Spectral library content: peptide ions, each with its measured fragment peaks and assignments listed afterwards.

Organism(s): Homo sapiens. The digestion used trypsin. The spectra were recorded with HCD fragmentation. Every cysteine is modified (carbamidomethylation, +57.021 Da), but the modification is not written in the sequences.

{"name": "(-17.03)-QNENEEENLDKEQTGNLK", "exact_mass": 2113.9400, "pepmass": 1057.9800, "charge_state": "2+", "x": [110.072,114.570,116.028,129.103,130.087,147.113,181.205,216.097,218.995,226.082,242.580,244.093,260.197,263.136,338.098,340.729,355.126,406.144,431.261,434.131,440.108,452.140,469.169,499.671,532.310,581.191,598.211,643.347,660.368,789.411,853.510,917.507,1032.539,1145.617,1225.586,1226.583], "int": [14,8,9,44,15,23,9,9,11,77,10,47,13,9,19,10,22,12,22,22,11,19,23,13,39,20,100,13,16,49,18,19,39,14,13,16], "assignment": ["","","","y1-H2O+","y1-NH3+","y1+","","NE-CO internal","","b2+","","NE internal","y2+","","b3-NH3+","","b3+","","y4+","","","b4-NH3+","b4+","","y5+","","b5+","y6-NH3+","y6+","y7+","","y8+","y9+","y10+","",""]}
Chance of being right: 99%

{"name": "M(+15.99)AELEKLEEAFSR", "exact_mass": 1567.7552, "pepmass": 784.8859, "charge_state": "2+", "x": [101.071,102.055,110.071,120.081,127.086,129.102,136.076,155.081,175.118,191.084,197.128,201.123,215.138,219.079,221.128,240.134,249.123,284.123,288.203,348.121,452.224,480.255,565.305,605.832,609.296,731.388,738.342,752.882,851.422,979.516,1023.495,1094.538,1095.525,1108.561,1109.548,1113.603,1210.649,1221.645,1222.633,1267.670], "int": [25,17,23,71,35,65,29,49,58,22,26,21,19,90,100,20,51,42,22,56,19,33,22,17,45,30,63,30,99,68,39,27,20,47,27,17,24,37,16,24], "assignment": ["","imm E","","imm F","","","","b2-CH4SO+","y1+","a2+","","","","b2+","","","","b3-CH4SO+","","b3+","","y4+","","","y5+","","y6+","precursor-CH4SO++","y7+","y8+","","","","y9+","","","","y10+","",""]}
Chance of being right: 99%